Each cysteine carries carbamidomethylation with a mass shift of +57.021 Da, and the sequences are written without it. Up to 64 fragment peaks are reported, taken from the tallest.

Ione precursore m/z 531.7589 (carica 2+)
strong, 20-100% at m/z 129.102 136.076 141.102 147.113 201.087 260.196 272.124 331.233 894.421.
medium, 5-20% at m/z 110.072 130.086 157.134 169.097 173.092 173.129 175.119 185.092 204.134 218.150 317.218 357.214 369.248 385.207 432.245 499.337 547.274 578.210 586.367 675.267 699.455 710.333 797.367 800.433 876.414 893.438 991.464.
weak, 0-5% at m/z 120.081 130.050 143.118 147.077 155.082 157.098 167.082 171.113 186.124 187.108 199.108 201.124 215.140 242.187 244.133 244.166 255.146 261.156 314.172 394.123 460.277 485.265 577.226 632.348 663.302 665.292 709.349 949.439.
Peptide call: APPSYN[Deamidated]DLGK
Confidence: near certain, 99%
Other candidates: none close
Elemental formula: C47H71N11O17
Theoretical neutral mass: 1061.5029 Da
Mass error: +0.3 ppm
Matched intensity: 46%
Backbone bonds with an ion: 9 of 9
Protein: Voltage-dependent anion-selective channel (551325, A0A7M7TFT7)
Protein's organism: Apis mellifera
Fragment ions:
  147.113 y1
  204.134 y2
  317.218 y3
  432.245 y4
  547.274 y5
  710.333 y6
  797.367 y7
  894.421 y8
  991.464 y9
  169.097 b2
  129.102 y1-H2O
  130.086 y1-NH3
  186.124 y2-H2O
  187.108 y2-NH3
  876.414 y8-H2O
  141.102 a2
  394.123 internal YN[Deamidated]D
  578.210 internal PSYN[Deamidated]D
  136.076 imm. Y

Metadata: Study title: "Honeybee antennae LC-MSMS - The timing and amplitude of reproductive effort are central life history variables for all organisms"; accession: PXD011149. The specimen is from Apis mellifera. Nurse bee antennae homogenized in liquid nitrogen, urea/thiourea/CHAPS lysis, trypsin digestion, high pH reversed-phase fractionation into 7 fractions; nano-LC-MS/MS on Q Exactive HF with EASY-nLC 1200; label-free quantification in PEAKS. The digest was prepared with trypsin.